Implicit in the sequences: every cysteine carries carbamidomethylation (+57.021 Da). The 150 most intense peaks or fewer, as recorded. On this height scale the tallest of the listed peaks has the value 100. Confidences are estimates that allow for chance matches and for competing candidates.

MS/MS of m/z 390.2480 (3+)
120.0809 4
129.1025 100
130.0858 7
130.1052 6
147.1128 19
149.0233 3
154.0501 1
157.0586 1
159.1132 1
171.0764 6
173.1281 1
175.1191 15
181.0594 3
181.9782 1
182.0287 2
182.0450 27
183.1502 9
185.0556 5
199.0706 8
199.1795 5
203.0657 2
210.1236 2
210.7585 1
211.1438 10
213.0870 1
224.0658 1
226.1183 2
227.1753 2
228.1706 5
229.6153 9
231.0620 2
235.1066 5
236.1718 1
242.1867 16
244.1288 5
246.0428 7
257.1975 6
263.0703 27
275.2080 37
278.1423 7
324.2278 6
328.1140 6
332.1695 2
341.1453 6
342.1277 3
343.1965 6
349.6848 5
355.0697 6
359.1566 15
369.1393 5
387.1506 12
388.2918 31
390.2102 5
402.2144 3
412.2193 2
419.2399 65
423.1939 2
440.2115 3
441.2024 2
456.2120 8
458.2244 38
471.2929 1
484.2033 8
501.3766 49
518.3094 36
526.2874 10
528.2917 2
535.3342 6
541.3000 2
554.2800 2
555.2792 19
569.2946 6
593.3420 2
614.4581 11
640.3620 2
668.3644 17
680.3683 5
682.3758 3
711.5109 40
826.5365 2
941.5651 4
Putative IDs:
- VKDDPILLKK, probability 50%
- VKDDPLLLKK, probability 50%
I/L variants: identical fragment masses.
Precursor neutral mass: 1167.722 Da
Fragment assignments under the best match: y1 (147.1128), y2 (275.2080), y3 (388.2918), y4 (501.3766), y5 (614.4581), y6 (711.5109), y7 (826.5365), y8 (941.5651), y8^2 (471.2929), y9^2 (535.3342), b2 (228.1706), b3 (343.1965), b4 (458.2244), b4^2 (229.6153), b5 (555.2792), b5^2 (278.1423), b6 (668.3644), y1-H2O (129.1025), y1-NH3 (130.0858), y2-H2O (257.1975), b2-NH3 (211.1438), b4-H2O (440.2115), b4-NH3 (441.2024), a6 (640.3620), internal PIL (324.2278), internal DDP (328.1140), internal KDD (359.1566), internal KDDP (456.2120), y1-H2O+i (130.1052)

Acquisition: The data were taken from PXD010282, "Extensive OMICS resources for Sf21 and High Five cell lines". Species listed for the study: Spodoptera frugiperda and Trichoplusia ni. Sample details: strain: High Five; material: cells; extract: tryptic peptides, high pH reversed-phase prefractionated; method: MaxQuant Andromeda peak list, HCD FTMS. Protein digestion was performed with trypsin. Fragment peaks have been charge-reduced to 1+ wherever their charge could be determined.